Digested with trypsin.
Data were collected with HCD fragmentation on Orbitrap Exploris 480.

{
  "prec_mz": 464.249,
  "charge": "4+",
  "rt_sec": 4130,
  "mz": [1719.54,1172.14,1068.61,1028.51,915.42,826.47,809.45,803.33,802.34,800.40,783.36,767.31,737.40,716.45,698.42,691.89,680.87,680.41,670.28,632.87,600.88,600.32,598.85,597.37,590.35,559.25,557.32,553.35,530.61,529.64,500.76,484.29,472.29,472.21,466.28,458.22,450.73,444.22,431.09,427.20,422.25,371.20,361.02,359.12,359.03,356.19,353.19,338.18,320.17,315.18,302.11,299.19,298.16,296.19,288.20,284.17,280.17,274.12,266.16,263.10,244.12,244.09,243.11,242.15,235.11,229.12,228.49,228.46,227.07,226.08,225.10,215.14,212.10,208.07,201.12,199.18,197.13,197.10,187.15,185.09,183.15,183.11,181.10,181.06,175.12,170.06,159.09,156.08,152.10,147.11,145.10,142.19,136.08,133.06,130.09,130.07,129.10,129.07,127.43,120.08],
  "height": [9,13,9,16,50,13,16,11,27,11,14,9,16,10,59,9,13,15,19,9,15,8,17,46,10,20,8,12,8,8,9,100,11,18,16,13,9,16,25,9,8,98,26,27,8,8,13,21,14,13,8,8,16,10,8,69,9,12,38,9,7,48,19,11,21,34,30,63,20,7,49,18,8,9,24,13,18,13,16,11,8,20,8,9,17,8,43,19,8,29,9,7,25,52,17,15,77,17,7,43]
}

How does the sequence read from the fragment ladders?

The precursor appears at m/z 464.249 with charge 4+; its neutral mass is 1852.967 Da.

Beginning at water plus a proton (19.018), read the y ions from the C-terminus:
y1 147.11: +128.09 = K
y2 284.17: +137.06 = H
y3 371.20: +87.03 = S
y4 484.29: +113.09 = L/I
y5 597.37: +113.08 = L/I
y6 698.42: +101.05 = T
y7 826.47: +128.05 = Q
y9 1068.61: +242.14 = perhaps E + L/I, or K + N (order unknown)
From the final y ion to the whole peptide (MH+): 785.36 = an unassigned stretch

b series, read from the N-terminus, beginning at a proton (1.007):
b2 229.12: +228.11 = perhaps D + L/I, or E + V, or M + P (order unknown)
b4 472.21: +243.09 = perhaps D + Q, or E + N, or G + W (order unknown)
b(n) 915.42: +443.21 = an unassigned stretch
b(n) 1028.51: +113.09 = L/I

Given the precursor mass, the b ion at 472.21 and the y ion at 1068.61 break bonds that are 314.16 apart: perhaps K + W (order unknown)
Given the precursor mass, the b ion at 915.42 and the y ion at 1068.61 break bonds that are 129.05 apart: E

These singly charged ions give only part of the sequence: [228.11][243.09][314.16]ELQTLLSHK. Each L may be isoleucine.

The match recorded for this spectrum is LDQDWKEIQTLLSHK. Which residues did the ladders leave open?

LD weighs 228.111, for the gap of 228.11.
QD weighs 243.086, for the gap of 243.09.
WK weighs 314.174, for the gap of 314.16.
Calculated mass 1852.968 Da; observed 1852.967 Da.

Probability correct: 0.99
Matched peaks:
147.11: y1
284.17: y2
371.20: y3
484.29: y4
597.37: y5
299.19: y5++
698.42: y6
826.47: y7
1068.61: y9
598.85: y10++
691.89: y11++
229.12: b2
472.21: b4
915.42: b7
458.22: b7++
1028.51: b8
129.10: y1-H2O
130.09: y1-NH3
266.16: y2-H2O
353.19: y3-H2O
466.28: y4-H2O
680.41: y6-H2O
809.45: y7-NH3
201.12: a2
320.17: LSH-H2O internal
338.18: LSH internal
359.12: DQD internal
559.25: DWKE internal
159.09: imm. W